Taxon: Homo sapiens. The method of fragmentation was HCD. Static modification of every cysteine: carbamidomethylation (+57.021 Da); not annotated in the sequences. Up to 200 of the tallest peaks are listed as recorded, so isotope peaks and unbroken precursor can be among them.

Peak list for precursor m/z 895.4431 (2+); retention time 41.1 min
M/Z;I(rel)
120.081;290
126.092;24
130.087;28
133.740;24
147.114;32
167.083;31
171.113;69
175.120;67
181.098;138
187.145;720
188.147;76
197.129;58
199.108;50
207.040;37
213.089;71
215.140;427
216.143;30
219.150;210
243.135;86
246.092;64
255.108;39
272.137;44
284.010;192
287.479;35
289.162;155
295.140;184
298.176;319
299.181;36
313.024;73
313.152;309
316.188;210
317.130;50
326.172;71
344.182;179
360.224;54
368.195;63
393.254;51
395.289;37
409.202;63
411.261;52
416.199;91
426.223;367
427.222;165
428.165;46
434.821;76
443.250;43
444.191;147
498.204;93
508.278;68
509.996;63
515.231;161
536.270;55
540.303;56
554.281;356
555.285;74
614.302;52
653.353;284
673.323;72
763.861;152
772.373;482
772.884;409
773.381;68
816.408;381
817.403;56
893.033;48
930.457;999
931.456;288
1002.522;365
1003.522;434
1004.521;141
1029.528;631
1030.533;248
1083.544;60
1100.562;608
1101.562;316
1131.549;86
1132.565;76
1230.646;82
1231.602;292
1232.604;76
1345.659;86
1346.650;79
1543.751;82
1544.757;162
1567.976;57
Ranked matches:
1. FVPTNMAVNYVQHNR 99%
Modified residues: none
Elemental formula: C79H120N24O22S
Calculated monoisotopic mass: 1788.8730 Da
Bond coverage: 12 of 14
Protein match: Splicing factor C9orf78 (C9orf78, Q9NZ63)
Organism: Homo sapiens
Precursor neutral mass: 1788.872 Da
Order not fixed by the main ion series: F1-V2, P3-T4
Assignments:
120.081: immonium F
171.113: internal AV
175.120: y1+
181.098: internal PT-H2O
197.129: internal VP
199.108: internal PT
219.150: a2+
246.092: internal NM
272.137: y2-NH3+
289.162: y2+
295.140: internal PTN-H2O
298.176: internal VPT
299.181: internal VPT isotope
313.152: internal PTN
317.130: internal NMA
416.199: internal NMAV
426.223: y3+
444.191: internal PTNM
515.231: internal PTNMA
536.270: y4-H2O+
554.281: y4+
555.285: y4+ isotope
614.302: internal PTNMAV
653.353: y5+
673.323: y11++
763.861: y13-NH3++
772.373: y13++
816.408: y6+
930.457: y7+
931.456: y7+ isotope
1029.528: y8+
1030.533: y8+ isotope
1083.544: y9-NH3+
1100.562: y9+
1101.562: y9+ isotope
1231.602: y10+
1232.604: y10+ isotope
1345.659: y11+
1346.650: y11+ isotope
1543.751: y13+